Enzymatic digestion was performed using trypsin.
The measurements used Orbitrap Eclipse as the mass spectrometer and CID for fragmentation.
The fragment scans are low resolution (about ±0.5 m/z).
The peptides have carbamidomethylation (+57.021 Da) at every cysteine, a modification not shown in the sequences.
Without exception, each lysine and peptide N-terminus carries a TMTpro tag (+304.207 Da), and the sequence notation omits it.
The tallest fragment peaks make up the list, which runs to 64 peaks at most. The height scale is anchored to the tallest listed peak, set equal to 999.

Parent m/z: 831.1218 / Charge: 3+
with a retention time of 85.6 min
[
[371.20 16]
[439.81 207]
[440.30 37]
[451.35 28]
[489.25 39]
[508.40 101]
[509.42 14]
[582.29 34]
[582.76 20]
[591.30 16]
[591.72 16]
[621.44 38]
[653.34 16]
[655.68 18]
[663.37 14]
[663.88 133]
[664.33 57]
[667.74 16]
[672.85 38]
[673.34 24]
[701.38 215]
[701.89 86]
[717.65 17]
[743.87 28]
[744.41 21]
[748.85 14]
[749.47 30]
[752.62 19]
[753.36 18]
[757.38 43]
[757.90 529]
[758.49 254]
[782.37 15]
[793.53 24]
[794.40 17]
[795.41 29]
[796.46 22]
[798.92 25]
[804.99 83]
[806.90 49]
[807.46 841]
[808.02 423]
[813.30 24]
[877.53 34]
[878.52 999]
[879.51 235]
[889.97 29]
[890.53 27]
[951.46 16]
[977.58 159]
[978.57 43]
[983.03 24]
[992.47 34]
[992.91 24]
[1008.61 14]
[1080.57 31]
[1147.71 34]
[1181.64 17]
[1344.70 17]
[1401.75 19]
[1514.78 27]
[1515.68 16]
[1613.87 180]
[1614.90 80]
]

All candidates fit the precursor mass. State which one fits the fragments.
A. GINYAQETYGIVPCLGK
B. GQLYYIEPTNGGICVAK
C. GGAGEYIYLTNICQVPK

Which one? A, GINYAQETYGIVPCLGK. Totals of matched b and y ions: 18 for A, 5 for B and 2 for C.

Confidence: almost certain, 99%
Peak identities:
| m/z | ion |
|---|---|
| 439.81 | y5^2+ |
| 451.35 | y1 |
| 489.25 | y6^2+ |
| 508.40 | y2 |
| 509.42 | y2 iso1 |
| 582.29 | b8-H2O^2+ |
| 621.44 | y3 |
| 663.88 | b9-H2O^2+ |
| 672.85 | b9^2+ |
| 701.38 | b10^2+ |
| 757.90 | b11^2+ |
| 807.46 | b12^2+ |
| 878.52 | y5 |
| 879.51 | y5 iso1 |
| 977.58 | y6 |
| 978.57 | y6 iso1 |
| 992.47 | b15^2+ |
| 1080.57 | b7 |
| 1147.71 | y8 |
| 1181.64 | b8 |
| 1344.70 | b9 |
| 1401.75 | b10 |
| 1514.78 | b11 |
| 1515.68 | b11 iso1 |
| 1613.87 | b12 |
| 1614.90 | b12 iso1 |